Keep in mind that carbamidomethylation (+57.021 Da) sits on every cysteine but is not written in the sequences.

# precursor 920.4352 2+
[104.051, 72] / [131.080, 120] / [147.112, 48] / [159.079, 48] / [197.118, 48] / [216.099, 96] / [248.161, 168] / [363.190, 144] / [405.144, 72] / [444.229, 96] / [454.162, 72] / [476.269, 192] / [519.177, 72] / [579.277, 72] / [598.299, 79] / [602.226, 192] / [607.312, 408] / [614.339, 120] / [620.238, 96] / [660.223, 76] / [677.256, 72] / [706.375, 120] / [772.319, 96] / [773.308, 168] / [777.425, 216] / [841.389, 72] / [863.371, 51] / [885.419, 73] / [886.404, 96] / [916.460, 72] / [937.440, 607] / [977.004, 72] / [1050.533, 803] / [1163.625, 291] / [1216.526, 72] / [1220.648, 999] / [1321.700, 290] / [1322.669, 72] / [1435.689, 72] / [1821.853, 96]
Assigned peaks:
y1 +K	147.112
y2 +T	248.161
y3 +D	363.190
y4 +L	476.269
y5 +M	607.312
y6 +V	706.375
y7 +A	777.425
y8 +C	937.440
y9 +L	1050.533
y10 +I	1163.625
y11 +G	1220.648
y12 +T	1321.700
y15(2+) +MDN	841.389
b2 +SA	159.079
b4 +MD	405.144
b5 +N	519.177
b6 +T	620.238
b7 +G	677.256
b6-18	602.226
b7-17	660.223
b8-18	772.319
b8-17	773.308
b9-18	885.419
b9-17	886.404
b12-17	1216.526
a2	131.080
int(NT)	216.099
int(GILC)	444.229
immonium M	104.051
Candidates, best first:
  SAMDNTGILCAVMLDTK - very high, 99%
Mods: only the fixed ones
Precursor mass error: -1.0 ppm
Intensity explained: 88%
Protein match: Pyruvate kinase (CEY00_Acc30482, A0A2R6PFX3)
Taxon: Actinidia chinensis
Observed mass: 1838.856 Da
Residues whose order the peaks leave open: S1-A2, M3-D4

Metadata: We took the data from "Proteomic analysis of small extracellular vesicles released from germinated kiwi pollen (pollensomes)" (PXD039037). Taxon: Actinidia chinensis. The sample: material: extracellular vesicles from pollen; treatment: germinated pollen; medium: germination medium (10% sucrose, boric acid, calcium nitrate). The protease here was trypsin. MS used: TripleTOF 6600.